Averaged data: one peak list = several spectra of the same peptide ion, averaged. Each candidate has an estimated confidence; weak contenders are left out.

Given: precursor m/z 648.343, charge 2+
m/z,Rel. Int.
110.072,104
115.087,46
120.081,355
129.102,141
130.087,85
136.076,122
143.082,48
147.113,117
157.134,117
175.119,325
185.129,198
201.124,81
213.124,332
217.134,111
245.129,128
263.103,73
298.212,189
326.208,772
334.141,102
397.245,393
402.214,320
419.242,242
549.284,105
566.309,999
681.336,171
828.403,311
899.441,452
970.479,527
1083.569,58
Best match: (fo)-ALLAAFDFPFR
P(correct): 99%
Other possibilities: none found
Modifications: formylation on the N-terminus; Elemental formula: C64H90N14O15; Calculated monoisotopic mass: 1294.6710 Da; Bonds covered: 8 of 10; Species: Escherichia coli
Ion assignments: [(115.087, "internal AA-CO"), (120.081, "imm. F"), (143.082, "internal AA"), (175.119, "y1"), (185.129, "a2"), (213.124, "b2"), (217.134, "internal FP-CO"), (245.129, "internal FP"), (263.103, "internal FD"), (298.212, "a3"), (326.208, "b3"), (334.141, "internal AFD"), (397.245, "b4"), (402.214, "y3-NH3"), (419.242, "y3"), (549.284, "y4-NH3"), (566.309, "y4"), (681.336, "y5"), (828.403, "y6"), (899.441, "y7"), (970.479, "y8"), (1083.569, "y9")]

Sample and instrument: Sample source (organism): Escherichia coli. Fragment ions were generated by HCD.